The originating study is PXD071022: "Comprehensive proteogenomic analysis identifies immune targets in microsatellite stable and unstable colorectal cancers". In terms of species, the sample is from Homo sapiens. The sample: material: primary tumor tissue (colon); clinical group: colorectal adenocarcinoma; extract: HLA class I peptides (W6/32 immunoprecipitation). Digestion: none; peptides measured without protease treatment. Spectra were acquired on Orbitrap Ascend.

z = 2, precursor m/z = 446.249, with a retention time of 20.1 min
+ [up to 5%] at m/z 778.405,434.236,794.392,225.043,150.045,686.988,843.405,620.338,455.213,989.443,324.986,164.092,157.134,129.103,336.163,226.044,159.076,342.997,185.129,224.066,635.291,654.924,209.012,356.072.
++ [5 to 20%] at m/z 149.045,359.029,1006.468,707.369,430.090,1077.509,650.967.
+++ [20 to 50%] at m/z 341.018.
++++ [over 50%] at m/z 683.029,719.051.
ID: LASSVASTR 85%
Matched intensity: 9%; Backbone bonds with an ion: 4 of 8; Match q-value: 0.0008; Protein match: PDZ and LIM domain protein 5 (PDLIM5, Q96HC4); Residues: 316-324; Protein's organism: Homo sapiens; Observed mass: 890.483 Da; Order not shown by the fragments: S4-V5, A6-R9
Ions assigned:
434.236 → y4
620.338 → y6
707.369 → y7
778.405 → y8
185.129 → b2
157.134 → a2